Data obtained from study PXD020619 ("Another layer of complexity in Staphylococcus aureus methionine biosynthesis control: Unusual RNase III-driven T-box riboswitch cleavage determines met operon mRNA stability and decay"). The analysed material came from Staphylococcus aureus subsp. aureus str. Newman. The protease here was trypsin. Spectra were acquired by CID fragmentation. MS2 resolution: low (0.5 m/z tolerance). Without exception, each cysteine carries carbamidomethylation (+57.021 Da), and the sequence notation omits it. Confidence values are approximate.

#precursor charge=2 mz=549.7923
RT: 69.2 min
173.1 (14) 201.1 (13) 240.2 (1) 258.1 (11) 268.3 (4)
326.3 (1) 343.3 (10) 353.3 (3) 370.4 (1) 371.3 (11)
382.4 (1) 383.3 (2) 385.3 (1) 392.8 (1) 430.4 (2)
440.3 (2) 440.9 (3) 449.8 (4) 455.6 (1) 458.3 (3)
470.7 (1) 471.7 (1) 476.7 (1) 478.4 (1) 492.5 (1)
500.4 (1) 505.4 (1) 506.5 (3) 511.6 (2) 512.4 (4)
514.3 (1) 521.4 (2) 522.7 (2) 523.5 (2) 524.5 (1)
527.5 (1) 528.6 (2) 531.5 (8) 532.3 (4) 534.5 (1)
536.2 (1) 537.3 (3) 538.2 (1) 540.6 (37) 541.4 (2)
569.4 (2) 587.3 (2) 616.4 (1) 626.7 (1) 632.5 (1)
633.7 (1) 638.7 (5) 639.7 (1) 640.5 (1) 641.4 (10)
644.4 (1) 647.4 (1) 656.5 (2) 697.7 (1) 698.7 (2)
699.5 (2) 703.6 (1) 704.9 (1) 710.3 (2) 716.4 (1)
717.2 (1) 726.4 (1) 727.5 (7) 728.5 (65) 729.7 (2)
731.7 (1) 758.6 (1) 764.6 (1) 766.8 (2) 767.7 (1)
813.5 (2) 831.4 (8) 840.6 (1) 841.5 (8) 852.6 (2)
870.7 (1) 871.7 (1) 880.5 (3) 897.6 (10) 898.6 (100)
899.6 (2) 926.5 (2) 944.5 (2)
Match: SLGLSEEDLK[Label:13C(6)15N(2)]
ID confidence: secure, 99%
Modifications: a heavy SILAC label on K10
Chemical formula: C40[13C]6H79N9[15N]2O19
Theoretical neutral mass: 1097.5696 Da
Mass error: +0.4 ppm
Matched intensity: 73%
Bond coverage: 8 of 9
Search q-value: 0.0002
Precursor neutral mass: 1097.570 Da
Peak identities: 268.3 is y2, 512.4 is y4, 641.4 is y5, 728.5 is y6, 841.5 is y7, 898.6 is y8, 449.8 is y8++, 506.5 is y9++, 201.1 is b2, 258.1 is b3, 371.3 is b4, 458.3 is b5, 831.4 is b8, 944.5 is b9, 880.5 is y8-H2O, 440.9 is y8-H2O++, 353.3 is b4-H2O, 440.3 is b5-H2O, 173.1 is a2, 343.3 is a4, 430.4 is a5, 540.6 is p-H2O++, 899.6 is y8 M+1